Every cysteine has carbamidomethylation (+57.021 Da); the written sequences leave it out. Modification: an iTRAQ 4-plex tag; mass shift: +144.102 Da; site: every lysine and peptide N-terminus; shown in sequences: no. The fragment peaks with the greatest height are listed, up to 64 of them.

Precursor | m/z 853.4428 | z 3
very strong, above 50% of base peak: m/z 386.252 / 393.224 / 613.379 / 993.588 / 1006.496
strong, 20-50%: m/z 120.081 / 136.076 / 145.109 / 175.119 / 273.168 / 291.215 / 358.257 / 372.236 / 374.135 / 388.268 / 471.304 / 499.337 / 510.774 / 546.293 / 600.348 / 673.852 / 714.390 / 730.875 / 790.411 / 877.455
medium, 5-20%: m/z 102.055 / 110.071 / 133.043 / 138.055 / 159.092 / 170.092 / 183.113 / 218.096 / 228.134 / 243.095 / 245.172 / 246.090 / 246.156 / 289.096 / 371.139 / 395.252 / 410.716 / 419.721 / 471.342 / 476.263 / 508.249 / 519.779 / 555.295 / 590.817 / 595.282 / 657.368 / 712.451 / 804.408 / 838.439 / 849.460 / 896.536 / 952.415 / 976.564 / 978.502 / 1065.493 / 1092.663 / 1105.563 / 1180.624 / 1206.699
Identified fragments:
  175.119 y1 +R
  246.156 y2 +A
  393.224 y3 +F
  508.249 y4 +N[Deamidated]
  595.282 y5 +S
  952.415 y8 +NNE
  1065.493 y9 +L
  804.408 y15++
  395.252 b2 +LH
  838.439 b6
  419.721 b6++
  476.263 b7++ +L
  519.779 b8++ +S
  555.295 b9++ +A
  1180.624 b10 +A
  590.817 b10++
  410.716 b6-H2O++
  510.774 b8-H2O++
  546.293 b9-H2O++
  102.055 E immonium
  110.071 H immonium
  120.081 F immonium
  145.109 tag ion
Best candidate: LHPMSQLSAAITVLNNESN[Deamidated]FAR [almost certain, 99%]
Modifications: deamidation on N19
Chemical formula: C108[13C]3H180N31[15N]O35S
Error: -0.6 ppm
Matched intensity: 29%
Protein match: Citrate synthase (Csl, Q80X68)
Taxon: Mus musculus
Neutral mass: 2557.307 Da

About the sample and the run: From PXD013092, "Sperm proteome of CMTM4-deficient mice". The biological source of the sample is Mus musculus. Sample details: material: sperm; itraq mix: Cmtm4 knockout and wild type. Protein digestion was performed with trypsin. Instrument | Q Exactive.